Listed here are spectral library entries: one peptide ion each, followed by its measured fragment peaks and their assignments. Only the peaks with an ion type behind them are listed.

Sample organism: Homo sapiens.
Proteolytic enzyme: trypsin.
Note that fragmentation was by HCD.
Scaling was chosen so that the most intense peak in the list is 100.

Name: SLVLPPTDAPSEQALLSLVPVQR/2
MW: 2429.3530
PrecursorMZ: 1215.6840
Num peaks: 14
173.127 10 a2+
175.118 6 y1+
201.123 37 b2+
300.192 43 b3+
411.186 18 PPTD internal
482.226 17 PPTDA internal
499.298 40 y4+
598.366 10 y5+
798.479 14 y7+
911.565 7 y8+
1009.550 100 y19++
1536.873 46 y14+
1607.912 23 y15+
1921.033 19 y18+
Confidence: 99%